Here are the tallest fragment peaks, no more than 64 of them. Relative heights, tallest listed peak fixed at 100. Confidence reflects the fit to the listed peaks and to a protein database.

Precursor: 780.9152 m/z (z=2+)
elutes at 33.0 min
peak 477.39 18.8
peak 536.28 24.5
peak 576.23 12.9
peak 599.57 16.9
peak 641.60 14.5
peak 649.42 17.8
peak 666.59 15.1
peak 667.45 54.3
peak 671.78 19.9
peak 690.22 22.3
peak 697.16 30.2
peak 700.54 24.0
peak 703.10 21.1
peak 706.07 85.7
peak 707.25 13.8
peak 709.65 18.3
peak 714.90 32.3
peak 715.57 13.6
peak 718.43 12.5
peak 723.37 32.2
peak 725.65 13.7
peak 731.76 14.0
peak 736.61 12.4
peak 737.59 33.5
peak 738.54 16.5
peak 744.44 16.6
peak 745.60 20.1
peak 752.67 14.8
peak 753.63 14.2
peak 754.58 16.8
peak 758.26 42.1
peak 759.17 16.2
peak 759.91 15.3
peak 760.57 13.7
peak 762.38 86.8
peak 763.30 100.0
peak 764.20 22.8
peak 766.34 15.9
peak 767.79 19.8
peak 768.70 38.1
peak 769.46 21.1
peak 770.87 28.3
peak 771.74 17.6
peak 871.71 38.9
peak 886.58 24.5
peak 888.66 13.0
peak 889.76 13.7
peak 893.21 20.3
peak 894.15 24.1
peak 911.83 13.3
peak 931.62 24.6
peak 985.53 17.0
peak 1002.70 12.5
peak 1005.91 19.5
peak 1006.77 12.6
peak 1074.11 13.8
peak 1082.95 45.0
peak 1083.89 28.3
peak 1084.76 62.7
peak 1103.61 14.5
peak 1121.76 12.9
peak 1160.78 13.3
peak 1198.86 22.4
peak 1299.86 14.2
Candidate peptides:
  SISLGTAKINVNTEN: 0.99
Modified residues: none; Elemental formula: C65H113N19O25; Calculated monoisotopic mass: 1559.8155 Da; Precursor mass error: +0.2 ppm; Backbone bonds with an ion: 11 of 14; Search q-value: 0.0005; Protein match: Probable fructose-bisphosphate aldolase (fbaA, P13243); Species: Bacillus subtilis; Precursor neutral mass: 1559.816 Da; Termini: one end was not made by the enzyme
Explained peaks: y4+ (477.39); y5+ (576.23); y6+ (690.22); b14++ (714.90); y14++ (737.59); b9+ (871.71); y8+ (931.62); b10+ or y9-NH3+ (985.53); y9+ (1002.70); b11+ (1084.76); y10+ (1103.61); y11+ (1160.78); b12+ (1198.86); b13+ (1299.86)

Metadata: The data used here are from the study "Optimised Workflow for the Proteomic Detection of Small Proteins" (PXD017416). The material is from Bacillus subtilis subsp. subtilis str. 168. Protease: trypsin. Dissociation method: CID. Expect fragment mass errors of up to 0.5 m/z.